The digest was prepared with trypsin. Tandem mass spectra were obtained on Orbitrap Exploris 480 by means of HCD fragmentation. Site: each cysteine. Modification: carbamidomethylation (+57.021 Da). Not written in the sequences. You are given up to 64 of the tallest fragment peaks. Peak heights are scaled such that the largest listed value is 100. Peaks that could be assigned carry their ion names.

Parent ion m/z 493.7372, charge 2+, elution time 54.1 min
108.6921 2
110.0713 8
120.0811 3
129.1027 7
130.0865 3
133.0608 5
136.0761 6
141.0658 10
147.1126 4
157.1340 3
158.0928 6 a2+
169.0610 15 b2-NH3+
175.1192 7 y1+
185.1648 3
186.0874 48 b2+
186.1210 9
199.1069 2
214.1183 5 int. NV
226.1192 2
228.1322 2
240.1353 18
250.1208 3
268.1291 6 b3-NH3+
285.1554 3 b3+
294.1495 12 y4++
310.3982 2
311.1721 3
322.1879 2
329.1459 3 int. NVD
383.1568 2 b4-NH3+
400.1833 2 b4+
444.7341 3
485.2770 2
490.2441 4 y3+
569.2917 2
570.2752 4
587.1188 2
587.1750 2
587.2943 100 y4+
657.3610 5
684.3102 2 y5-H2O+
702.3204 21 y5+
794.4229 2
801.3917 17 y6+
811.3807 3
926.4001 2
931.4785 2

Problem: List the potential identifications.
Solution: ANVDPWER (confident, 99%)

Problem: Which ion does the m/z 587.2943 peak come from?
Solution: For m/z 587.2943, the assignment is y4+: the last 4 residues (PWER), charge 1+.

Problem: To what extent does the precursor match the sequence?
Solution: The theoretical m/z is 493.7381, which gives an error of -1.9 ppm.

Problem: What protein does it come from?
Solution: Propionyl-CoA carboxylase beta chain, mitochondrial (RvY_14905-1, A0A1D1VXV0, Ramazzottius varieornatus), residues 301 to 308.

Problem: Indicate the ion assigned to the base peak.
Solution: The annotation at m/z 587.2943 is y4+, which stands for the last 4 residues (PWER), charge 1+.